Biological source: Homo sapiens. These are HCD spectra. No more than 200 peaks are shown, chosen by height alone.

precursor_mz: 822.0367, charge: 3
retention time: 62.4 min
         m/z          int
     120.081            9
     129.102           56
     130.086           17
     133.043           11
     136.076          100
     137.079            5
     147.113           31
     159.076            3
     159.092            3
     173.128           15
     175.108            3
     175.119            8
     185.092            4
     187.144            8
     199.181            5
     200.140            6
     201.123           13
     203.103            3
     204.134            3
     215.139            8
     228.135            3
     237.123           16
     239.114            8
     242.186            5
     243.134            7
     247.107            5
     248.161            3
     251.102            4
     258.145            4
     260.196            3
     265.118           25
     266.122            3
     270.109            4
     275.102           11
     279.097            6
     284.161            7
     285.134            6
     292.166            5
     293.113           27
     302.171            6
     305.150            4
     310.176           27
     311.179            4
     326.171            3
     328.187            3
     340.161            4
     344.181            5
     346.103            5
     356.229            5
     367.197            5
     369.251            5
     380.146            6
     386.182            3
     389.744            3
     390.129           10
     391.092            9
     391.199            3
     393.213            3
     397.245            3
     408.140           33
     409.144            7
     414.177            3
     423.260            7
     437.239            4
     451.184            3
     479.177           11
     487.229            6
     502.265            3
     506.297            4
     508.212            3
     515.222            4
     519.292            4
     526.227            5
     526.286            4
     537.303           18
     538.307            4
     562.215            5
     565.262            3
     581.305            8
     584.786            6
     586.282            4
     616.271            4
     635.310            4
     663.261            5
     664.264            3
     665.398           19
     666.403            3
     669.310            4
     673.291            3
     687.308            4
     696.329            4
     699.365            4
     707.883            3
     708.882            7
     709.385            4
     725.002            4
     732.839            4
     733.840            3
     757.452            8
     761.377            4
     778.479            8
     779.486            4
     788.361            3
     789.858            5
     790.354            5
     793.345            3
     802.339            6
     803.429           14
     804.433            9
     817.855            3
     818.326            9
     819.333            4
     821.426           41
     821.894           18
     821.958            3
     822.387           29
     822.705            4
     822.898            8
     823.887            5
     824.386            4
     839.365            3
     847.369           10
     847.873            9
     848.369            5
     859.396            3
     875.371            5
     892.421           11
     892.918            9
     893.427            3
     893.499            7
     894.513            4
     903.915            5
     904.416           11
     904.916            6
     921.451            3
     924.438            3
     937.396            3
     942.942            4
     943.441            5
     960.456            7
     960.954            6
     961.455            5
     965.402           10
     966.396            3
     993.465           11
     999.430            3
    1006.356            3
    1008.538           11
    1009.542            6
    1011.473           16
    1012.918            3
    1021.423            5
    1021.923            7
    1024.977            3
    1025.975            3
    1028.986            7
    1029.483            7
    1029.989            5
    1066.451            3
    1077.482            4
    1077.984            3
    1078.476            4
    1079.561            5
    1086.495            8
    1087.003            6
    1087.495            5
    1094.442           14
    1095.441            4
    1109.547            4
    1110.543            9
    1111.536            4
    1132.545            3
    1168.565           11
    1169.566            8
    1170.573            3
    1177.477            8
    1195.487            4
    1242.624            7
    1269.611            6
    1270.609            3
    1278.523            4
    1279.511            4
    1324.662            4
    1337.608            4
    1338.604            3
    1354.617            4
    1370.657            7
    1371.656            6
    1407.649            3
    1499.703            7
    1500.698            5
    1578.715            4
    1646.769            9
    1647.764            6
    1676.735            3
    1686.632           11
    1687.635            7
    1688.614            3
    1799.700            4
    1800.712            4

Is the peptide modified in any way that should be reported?
Yes, the peptide is modified: acetylation on the N-terminus and carbamidomethylation on C12.

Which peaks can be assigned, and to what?
y1 147.113, y2 310.176, y3 423.260, y8 1008.538, y9 1168.565, y9++ 584.786, y10 1269.611, y10++ 635.310, y11 1370.657, y12 1499.703, y13 1646.769, y13++ 823.887, y14++ 892.421, y15++ 942.942, y16++ 993.465, y17++ 1028.986, y18++ 1086.495, b2 293.113, b3 408.140, b4 479.177, b7 818.326, b8 965.402, b9 1094.442, b10 1195.487, b17++ 1021.423, y1-H2O 129.102, y1-NH3 130.086, y2-H2O 292.166, b2-H2O 275.102, b3-H2O 390.129, b5-H2O 562.215, b6-H2O 663.261, b10-H2O 1177.477, b11-H2O 1278.523, b17-NH3++ 1012.918, a2 265.118, a3 380.146, a4 451.184, a9 1066.451, internal-TT-CO 175.108, internal-TT-H2O 185.092, internal-TT 203.103, internal-TH 239.114, internal-IK 242.186, internal-YD-CO 251.102, internal-YD 279.097, internal-HF 285.134, internal-TTH 340.161, internal-THF 386.182, internal-HFE 414.177, internal-TTHF 487.229, internal-THFE 515.222, Imm-F 120.081, Imm-C(cam) 133.043, Imm-Y 136.076, Imm-Y 13C 137.079, a2 13C 266.122, y2 13C 311.179, b3 13C 409.144, b6-H2O 13C 664.264, b7 13C 819.333, y13++ 13C 824.386, y14++ 13C 892.918, y14++ 13C2 893.427, y15++ 13C 943.441, y8 13C 1009.542, b17++ 13C 1021.923, y17++ 13C 1029.483, y17++ 13C2 1029.989, y18++ 13C 1087.003, b9 13C 1095.441, y9 13C 1169.566, y9 13C2 1170.573, y10 13C 1270.609, y11 13C 1371.656, y12 13C 1500.698, y13 13C 1647.764

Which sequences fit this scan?
(ac)-SYDATTHFETTC(cam)NDIKDIYK - 0.99

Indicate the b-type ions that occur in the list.
b2, b3, b4, b7, b8, b9, b10 and b17.

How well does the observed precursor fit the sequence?
The m/z should be 822.0373 in theory, so the error is -0.7 ppm.

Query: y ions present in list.
y1, y2, y3, y8, y9, y10, y11, y12, y13, y14, y15, y16, y17 and y18.